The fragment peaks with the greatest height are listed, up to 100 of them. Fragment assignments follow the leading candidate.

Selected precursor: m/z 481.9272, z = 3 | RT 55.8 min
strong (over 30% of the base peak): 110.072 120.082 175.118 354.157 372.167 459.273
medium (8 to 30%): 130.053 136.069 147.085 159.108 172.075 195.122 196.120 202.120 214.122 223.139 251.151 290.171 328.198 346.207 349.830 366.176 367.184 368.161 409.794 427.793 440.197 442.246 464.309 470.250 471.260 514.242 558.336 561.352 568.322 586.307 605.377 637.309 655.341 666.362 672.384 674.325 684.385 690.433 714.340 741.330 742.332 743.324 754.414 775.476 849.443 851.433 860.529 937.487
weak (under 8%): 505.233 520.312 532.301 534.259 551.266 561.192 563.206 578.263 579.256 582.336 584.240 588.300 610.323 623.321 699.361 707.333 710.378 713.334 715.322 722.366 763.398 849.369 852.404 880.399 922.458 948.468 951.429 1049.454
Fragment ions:
Imm-H 110.072
Imm-F 120.082
y1+ 175.118
y3-NH3+ 328.198
b3-H2O+ 354.157
b3+ 372.167
y4-NH3+ 442.246
y4+ 459.273
y9-H2O++ 471.260
y5+ 558.336
b5+ 586.307
y6-NH3+ 655.341
y6+ 672.384
y7-NH3+ 754.414
Shortlist:
  SFHITSVNVNGIR: almost certain
PTMs: none
Theoretical neutral mass: 1442.7630 Da
Intensity explained: 37%
Bonds covered: 6 of 12
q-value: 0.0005
Source protein: Exonuclease III (Cgl0671, Q8NSK0)
Residues: 2-14
Species: Corynebacterium glutamicum
Observed mass: 1442.760 Da
Order not fixed by the main ion series: S1-H3, I4-T5, S6-V7, N10-I12

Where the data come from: The sample under study is from Corynebacterium glutamicum ATCC 13032. The study examines how the soil bacterium Corynebacterium glutamicum adjusts its proteome to iron limitation during growth in glucose minimal medium. Wild-type cells were grown with regular (36 µM) or low (1 µM) iron in biological triplicates, with technical replicates, and harvested in late exponential phase. They were analysed by shotgun nanoLC-MS/MS and SWATH-MS quantification. Protein digestion was performed with trypsin. MS/MS acquired on TripleTOF 6600.